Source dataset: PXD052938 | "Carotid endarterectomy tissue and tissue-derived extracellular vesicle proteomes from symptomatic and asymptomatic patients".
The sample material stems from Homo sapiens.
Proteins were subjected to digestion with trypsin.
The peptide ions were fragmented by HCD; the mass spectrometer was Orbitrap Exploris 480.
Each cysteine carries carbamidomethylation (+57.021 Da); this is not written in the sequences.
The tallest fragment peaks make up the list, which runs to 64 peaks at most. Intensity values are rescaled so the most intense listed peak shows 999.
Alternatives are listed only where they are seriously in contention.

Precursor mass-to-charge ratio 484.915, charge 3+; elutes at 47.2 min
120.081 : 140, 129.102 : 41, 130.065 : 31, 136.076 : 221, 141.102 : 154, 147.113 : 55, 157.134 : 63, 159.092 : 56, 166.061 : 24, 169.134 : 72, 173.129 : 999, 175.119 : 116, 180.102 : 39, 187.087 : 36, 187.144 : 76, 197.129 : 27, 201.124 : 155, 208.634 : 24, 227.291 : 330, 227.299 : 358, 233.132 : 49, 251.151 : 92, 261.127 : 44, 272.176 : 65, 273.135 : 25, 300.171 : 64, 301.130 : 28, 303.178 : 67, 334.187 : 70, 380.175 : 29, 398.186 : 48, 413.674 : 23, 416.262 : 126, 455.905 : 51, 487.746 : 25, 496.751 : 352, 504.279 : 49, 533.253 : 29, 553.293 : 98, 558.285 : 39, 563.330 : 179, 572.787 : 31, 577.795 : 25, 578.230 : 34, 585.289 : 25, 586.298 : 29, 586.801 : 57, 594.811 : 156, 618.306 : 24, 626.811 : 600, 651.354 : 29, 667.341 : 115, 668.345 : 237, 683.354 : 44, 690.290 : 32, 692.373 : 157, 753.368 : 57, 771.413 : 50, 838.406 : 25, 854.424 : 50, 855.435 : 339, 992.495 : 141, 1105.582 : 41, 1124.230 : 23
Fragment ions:
120.081,immonium F
136.076,immonium Y
173.129,a2
175.119,y1
201.124,b2
208.634,y3 2+
233.132,LM[Oxidation]-CO internal
251.151,LH internal
261.127,LM[Oxidation] internal
273.135,HY-CO internal
301.130,HY internal
303.178,y2
398.186,M[Oxidation]LH internal
416.262,y3
455.905,y10 3+
487.746,y7-H2O 2+
496.751,y7 2+
553.293,y8 2+
563.330,y4
594.811,y9-CH4SO 2+
626.811,y9 2+
651.354,y10-CH4SO 2+
683.354,y10 2+
692.373,y5
838.406,y6-NH3
855.435,y6
992.495,y7
1105.582,y8
Peptide: SLM[Oxidation]LHYEFLQR - 99%
Mods: oxidation on M3
Elemental formula: C66H101N17O18S
Matched intensity: 63%
From protein: Complement component C8 beta chain (C8B, P07358)
Location: 310-320
Organism: Homo sapiens
Neutral mass: 1451.723 Da